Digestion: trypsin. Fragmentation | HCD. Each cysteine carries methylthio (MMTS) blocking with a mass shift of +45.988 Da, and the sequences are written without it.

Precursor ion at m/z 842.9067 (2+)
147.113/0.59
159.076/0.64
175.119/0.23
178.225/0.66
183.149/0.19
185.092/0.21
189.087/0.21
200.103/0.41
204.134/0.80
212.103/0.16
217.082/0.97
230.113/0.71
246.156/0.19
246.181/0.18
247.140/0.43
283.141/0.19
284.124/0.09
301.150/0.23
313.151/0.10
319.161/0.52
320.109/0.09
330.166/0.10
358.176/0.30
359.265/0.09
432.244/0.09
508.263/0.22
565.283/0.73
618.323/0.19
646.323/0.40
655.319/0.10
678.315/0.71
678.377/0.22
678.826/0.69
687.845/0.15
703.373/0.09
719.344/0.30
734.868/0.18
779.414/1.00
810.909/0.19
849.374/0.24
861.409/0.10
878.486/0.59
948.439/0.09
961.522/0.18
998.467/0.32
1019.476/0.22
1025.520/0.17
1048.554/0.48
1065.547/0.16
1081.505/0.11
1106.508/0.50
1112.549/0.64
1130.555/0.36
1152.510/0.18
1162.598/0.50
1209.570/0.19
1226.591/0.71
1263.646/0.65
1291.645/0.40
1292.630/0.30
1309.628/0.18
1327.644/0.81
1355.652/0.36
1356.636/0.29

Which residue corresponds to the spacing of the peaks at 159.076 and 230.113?
A difference of 71.037 is observed; it matches alanine (A), residue mass 71.037.

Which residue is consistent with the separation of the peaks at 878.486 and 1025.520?
The spacing of 147.034 matches methionine (M) with oxidation, whose residue mass is 147.035.

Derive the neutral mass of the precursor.
1683.799 Da, i.e. (m/z − 1.00728) × 2.

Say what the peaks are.
- 147.11: y1 +K
- 246.18: y2 +V
- 359.27: y3 +L
- 508.26: y4 +C
- 565.28: y5 +G
- 779.41: y7 +TL
- 878.49: y8 +V
- 1025.52: y9 +M(+15.99)
- 1112.55: y10 +S
- 1226.59: y11 +N
- 1327.64: y12 +T
- 159.08: b2 +SA
- 230.11: b3 +A
- 358.18: b4 +Q
- 961.52: y9-CH4SO
- 1048.55: y10-CH4SO
- 1162.60: y11-CH4SO
- 1209.57: y11-NH3
- 1263.65: y12-CH4SO
- 1309.63: y12-H2O
- 655.32: y12-H2O++
- 719.34: y13-H2O++
- 212.10: b3-H2O
- 810.91: parent-CH4SO++
- 283.14: AQT-H2O internal
- 301.15: AQT internal
- 320.11: LGC internal

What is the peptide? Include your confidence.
{"SAAQTNSM(+15.99)VTLGCLVK": "99%"}

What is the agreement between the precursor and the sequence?
The error is -0.3 ppm relative to the theoretical m/z of 842.9070.

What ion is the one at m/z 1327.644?
The peak at m/z 1327.644 is assigned to y12, which represents the last 12 residues (TNSMVTLGCLVK), charge 1+.

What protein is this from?
Ig gamma-1 chain C region, membrane-bound form (Ighg1, P01869), residues 15 to 30 (shared; other genes: 4).

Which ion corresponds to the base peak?
m/z 779.414 is identified as y7, representing the last 7 residues (TLGCLVK), charge 1+.